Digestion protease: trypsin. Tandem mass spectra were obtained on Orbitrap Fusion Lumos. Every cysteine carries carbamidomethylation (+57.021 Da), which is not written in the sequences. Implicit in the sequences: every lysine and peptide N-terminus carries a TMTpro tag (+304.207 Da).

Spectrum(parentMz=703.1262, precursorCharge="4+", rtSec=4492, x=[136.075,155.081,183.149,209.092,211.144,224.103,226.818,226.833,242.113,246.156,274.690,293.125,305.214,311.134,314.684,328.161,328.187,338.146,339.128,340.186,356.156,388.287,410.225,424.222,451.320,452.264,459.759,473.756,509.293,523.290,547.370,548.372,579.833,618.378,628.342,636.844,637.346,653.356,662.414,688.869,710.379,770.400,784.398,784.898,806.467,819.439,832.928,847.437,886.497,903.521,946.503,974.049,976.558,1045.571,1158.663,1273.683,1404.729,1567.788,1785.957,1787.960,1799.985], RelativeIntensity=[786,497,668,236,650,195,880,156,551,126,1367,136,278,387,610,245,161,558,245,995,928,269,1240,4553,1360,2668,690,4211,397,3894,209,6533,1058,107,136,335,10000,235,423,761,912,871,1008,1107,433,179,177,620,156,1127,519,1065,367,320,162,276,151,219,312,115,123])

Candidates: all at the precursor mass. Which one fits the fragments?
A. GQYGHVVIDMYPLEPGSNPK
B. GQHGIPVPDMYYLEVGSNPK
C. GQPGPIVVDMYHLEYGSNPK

Answer: A

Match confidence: 99%
Annotation: 136.075 [immonium Y] | 155.081 [internal PG] | 183.149 [internal PL-CO] | 211.144 [internal PL] | 224.103 [internal PGS-H2O] | 242.113 [internal PGS] | 274.690 [y2²⁺] | 305.214 [cleaved tag] | 328.187 [internal VID] | 340.186 [internal PLE] | 356.156 [internal PGSN] | 424.222 [b5²⁺] | 451.320 [y1] | 452.264 [y6²⁺] | 473.756 [b6²⁺] | 523.290 [b7²⁺] | 548.372 [y2] | 579.833 [b8²⁺] | 628.342 [b9-H2O²⁺] | 637.346 [b9²⁺] | 653.356 [b3] | 662.414 [y3] | 710.379 [b4] | 784.398 [b11²⁺] | 784.898 [b11²⁺ 13C] | 806.467 [y5] | 819.439 [a5] | 832.928 [b12²⁺] | 847.437 [b5] | 886.497 [y6-NH3] | 903.521 [y6] | 946.503 [b6] | 1045.571 [b7] | 1158.663 [b8] | 1273.683 [b9] | 1404.729 [b10] | 1567.788 [b11]